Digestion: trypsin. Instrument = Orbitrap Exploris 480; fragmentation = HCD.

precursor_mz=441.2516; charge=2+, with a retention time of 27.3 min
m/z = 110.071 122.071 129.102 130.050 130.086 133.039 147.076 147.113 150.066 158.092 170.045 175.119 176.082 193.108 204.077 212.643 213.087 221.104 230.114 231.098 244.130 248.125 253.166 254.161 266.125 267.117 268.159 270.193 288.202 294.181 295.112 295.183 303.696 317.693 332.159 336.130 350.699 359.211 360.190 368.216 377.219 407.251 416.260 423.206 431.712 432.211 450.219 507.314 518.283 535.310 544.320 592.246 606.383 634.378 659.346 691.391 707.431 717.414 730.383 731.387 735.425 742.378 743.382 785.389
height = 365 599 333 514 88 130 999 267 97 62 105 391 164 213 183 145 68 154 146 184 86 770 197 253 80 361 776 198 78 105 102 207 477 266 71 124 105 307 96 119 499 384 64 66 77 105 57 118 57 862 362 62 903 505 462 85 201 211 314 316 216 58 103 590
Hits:
1. IRHQVTQ - highly likely
Modifications: none
Marked peaks: 147.076: y1, 248.125: y2, 270.193: b2, 407.251: b3, 535.310: b4, 268.159: b4²⁺, 634.378: b5, 317.693: b5²⁺, 735.425: b6, 368.216: b6²⁺, 130.050: y1-NH3, 230.114: y2-H2O, 231.098: y2-NH3, 253.166: b2-NH3, 518.283: b4-NH3, 717.414: b6-H2O, 359.211: b6-H2O²⁺, 507.314: a4, 606.383: a5, 707.431: a6, 266.125: int HQ, 110.071: imm. H